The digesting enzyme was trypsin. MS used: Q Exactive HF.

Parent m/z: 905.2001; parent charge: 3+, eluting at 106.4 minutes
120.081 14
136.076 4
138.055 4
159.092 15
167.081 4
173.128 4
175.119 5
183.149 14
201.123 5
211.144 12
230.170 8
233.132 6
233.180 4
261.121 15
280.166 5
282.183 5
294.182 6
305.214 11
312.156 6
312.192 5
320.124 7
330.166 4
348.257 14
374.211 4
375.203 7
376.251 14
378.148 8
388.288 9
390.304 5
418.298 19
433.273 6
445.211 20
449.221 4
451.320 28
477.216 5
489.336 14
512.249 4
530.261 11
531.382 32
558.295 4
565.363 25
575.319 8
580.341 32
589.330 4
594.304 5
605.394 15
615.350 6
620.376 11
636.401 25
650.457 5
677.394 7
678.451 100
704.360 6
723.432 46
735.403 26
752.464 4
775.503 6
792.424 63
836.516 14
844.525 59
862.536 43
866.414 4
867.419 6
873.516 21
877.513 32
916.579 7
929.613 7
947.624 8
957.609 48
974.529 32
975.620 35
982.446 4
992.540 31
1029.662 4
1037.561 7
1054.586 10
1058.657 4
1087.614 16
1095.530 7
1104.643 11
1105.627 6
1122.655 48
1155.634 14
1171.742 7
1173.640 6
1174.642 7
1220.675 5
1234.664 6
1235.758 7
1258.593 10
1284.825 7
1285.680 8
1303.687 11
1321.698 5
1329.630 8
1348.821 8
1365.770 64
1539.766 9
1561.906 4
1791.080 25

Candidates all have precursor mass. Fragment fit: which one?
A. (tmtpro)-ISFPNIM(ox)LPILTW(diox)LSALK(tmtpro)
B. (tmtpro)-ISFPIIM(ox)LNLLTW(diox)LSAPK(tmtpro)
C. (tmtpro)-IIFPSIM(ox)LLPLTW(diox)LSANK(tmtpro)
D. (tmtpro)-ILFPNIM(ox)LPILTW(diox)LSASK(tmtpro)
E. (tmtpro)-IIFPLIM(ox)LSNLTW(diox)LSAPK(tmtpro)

(tmtpro)-IIFPSIM(ox)LLPLTW(diox)LSANK(tmtpro), candidate C. The matched b and y ions number 2 for A, 6 for B, 16 for C, 5 for D and 7 for E.

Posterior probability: 90%
Labelled peaks: 678.451 (b3) | 1365.770 (y9) | 844.525 (b5-H2O) | 1122.655 (b7) | 957.609 (b6-H2O) | 723.432 (y4) | 862.536 (b5) | 975.620 (b6) | 531.382 (b2) | 451.320 (y1) | 565.363 (y2) | 636.401 (y3) | 445.211 (PSIM(ox) internal) | 418.298 (b1) | 159.092 (immonium W) | 120.081 (immonium F) | 836.516 (y5) | 183.149 (LP-CO internal) | 1155.634 (y7) | 211.144 (LP internal) | 1104.643 (b7-H2O) | 305.214 (cleaved tag) | 530.261 (PLTW(diox) internal) | 1054.586 (y6) | 1348.821 (b9) | 947.624 (a6) | 1284.825 (b9-CH4SO) | 1171.742 (b8-CH4SO) | 320.124 (TW(diox) internal) | 1037.561 (y6-NH3) | 775.503 (b4) | 294.182 (PLT-H2O internal) | 201.123 (SI internal) | 312.192 (PLT internal) | 390.304 (a1) | 650.457 (a3) | 558.295 (PSIM(ox)L internal) | 374.211 (IM(ox)L internal) | 173.128 (SI-CO internal) | 1058.657 (b7-CH4SO)